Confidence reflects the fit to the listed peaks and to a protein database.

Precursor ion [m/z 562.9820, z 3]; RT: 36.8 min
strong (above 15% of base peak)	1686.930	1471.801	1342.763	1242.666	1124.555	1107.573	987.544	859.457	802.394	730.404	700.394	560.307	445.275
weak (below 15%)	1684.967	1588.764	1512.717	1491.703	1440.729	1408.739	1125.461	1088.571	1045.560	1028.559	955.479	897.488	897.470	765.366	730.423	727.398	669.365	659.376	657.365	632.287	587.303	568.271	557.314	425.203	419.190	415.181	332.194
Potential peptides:
1. SKEELLKEAVDIANK, 99%
Modified residues: none; Elemental formula: C73H127N19O26; Theoretical neutral mass: 1685.9200 Da; Bond coverage: 10 of 14; Protein match: Periplasmic beta-glucosidase (bglX, A0A3M7L6Z4); Location: 491-505; Organism: Chryseobacterium nematophagum; Order taken from the database: S1-K2, E4-L5, A13-K15
Ion assignments: 332.194 = y3, 445.275 = y4, 560.307 = y5, 659.376 = y6, 730.404 = y7, 859.457 = y8, 987.544 = y9, 1342.763 = y12, 1471.801 = y13, 587.303 = b5, 700.394 = b6, 1028.559 = b9, 1242.666 = b11, 727.398 = y13-H2O++, 669.365 = b12-H2O++, 557.314 = p-NH3+++, 1686.930 = p, 415.181 = EAVD internal

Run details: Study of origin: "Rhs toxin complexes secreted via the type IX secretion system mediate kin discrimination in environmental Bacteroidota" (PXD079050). Sample species: Chryseobacterium nematophagum. Sample details: material: culture supernatant (secreted proteins); time: overnight culture; extract: TCA precipitation. Digestion enzyme: trypsin. Spectra from timsTOF HT.